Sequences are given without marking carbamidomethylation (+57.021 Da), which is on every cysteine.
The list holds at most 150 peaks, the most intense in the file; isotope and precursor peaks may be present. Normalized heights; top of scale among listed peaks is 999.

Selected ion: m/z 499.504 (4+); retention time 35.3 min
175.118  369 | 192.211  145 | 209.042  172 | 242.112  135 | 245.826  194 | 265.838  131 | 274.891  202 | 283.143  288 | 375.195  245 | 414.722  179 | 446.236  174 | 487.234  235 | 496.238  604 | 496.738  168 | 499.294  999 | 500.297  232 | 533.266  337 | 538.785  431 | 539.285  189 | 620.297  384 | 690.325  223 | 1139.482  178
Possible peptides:
1. TFHNHPVTGIVATSSAAER - 90%
Calculated monoisotopic mass: 1993.9970 Da; Bond coverage: 6 of 18
Annotation:
496.238	b9²⁺
620.297	y6
175.118	y1
533.266	y5
375.195	y3
487.234	b9-H2O²⁺
446.236	y4
496.738	b9²⁺ 13C

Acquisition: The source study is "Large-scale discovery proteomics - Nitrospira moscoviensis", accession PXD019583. This one is from Nitrospira moscoviensis. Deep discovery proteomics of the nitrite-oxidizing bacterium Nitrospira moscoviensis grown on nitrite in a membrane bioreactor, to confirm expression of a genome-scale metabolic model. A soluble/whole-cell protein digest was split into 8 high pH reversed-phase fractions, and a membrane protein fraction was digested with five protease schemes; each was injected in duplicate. Sample details: run type: fraction series; strain: M-1; genome: NZ_CP011801.1; material: cells; medium: NOB mineral salts medium with nitrite; setting: membrane bioreactor, steady state; extract: soluble protein fraction, high pH reversed-phase fractionated; fraction: high pH fraction 6. Enzyme: trypsin. Data were collected on Q Exactive.